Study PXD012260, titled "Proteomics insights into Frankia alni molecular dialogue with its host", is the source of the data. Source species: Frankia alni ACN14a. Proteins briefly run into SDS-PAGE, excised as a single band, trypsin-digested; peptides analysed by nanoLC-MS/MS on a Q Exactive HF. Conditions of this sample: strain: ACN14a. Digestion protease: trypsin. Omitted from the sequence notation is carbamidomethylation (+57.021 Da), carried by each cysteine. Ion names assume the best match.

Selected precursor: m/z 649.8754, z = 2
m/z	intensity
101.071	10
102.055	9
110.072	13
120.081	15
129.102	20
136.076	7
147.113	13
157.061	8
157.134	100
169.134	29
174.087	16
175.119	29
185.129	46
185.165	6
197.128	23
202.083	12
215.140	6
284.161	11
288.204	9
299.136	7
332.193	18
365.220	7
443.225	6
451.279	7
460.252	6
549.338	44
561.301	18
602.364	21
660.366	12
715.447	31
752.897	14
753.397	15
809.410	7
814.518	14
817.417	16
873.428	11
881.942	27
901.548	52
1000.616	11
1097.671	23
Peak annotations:
  175.119 y_1+
  602.364 y_5+
  715.447 y_6+
  814.518 y_7+
  901.548 y_8+
  451.279 y_8++
  1000.616 y_9+
  1097.671 y_10+
  549.338 y_10++
  202.083 b_2+
  299.136 b_3+
  174.087 a_2+
  284.161 internal SPV
  102.055 E immonium
Leading candidate: NSPVSVIAEVKR 0.99
PTMs: none; Theoretical neutral mass: 1297.7354 Da; Matched intensity: 38%; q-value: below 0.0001; Protein match: Indole-3-glycerol phosphate synthase (trpC, Q0RFX9); Protein positions: 46-57; Organism: Frankia alni; Measured neutral mass: 1297.736 Da
Further peaks fit a co-eluting peptide: ALEEGQRVEFQVTQGQK (3+, m/z 649.67): y_1+ 147.113, b_2+ 185.129, y_3+ 332.193, y_4+ 460.252, y_5+ 561.301, y_6+ 660.366